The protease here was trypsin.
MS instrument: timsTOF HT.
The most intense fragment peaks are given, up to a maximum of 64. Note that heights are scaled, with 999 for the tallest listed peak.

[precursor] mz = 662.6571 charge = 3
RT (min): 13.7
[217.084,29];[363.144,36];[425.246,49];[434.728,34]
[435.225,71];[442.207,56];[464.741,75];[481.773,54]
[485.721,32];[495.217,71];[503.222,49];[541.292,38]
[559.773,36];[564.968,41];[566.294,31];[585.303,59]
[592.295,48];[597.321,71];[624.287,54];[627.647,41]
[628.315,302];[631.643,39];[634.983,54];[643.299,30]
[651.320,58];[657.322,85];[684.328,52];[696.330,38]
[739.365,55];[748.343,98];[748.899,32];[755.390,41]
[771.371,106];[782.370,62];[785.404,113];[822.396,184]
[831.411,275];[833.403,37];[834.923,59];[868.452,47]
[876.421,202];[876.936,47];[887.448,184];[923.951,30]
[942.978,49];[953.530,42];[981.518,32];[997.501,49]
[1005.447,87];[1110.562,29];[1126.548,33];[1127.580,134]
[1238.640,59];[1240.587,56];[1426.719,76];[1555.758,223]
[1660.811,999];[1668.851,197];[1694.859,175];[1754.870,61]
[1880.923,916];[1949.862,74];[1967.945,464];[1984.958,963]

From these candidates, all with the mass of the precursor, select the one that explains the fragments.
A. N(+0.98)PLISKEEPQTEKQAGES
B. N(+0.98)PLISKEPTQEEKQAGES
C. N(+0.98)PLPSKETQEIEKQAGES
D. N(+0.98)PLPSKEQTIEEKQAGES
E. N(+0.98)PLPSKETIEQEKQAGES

E, N(+0.98)PLPSKETIEQEKQAGES. b and y ions matched to peaks: 9 for A, 12 for B, 13 for C, 10 for D and 17 for E.

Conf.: 95%
What each peak is: 1660.811 y15; 1880.923 b17; 876.421 y8; 822.396 y15-NH3++; 887.448 y16++; 1694.859 b15; 748.343 y7; 1005.447 y9; 782.370 y14++; 1238.640 b11; 739.365 b13-H2O++; 684.328 b12++; 503.222 y9++; 868.452 b8; 953.530 a9; 363.144 y4; 559.773 y10++; 434.728 b8++; 981.518 b9; 217.084 y2-H2O; 1110.562 b10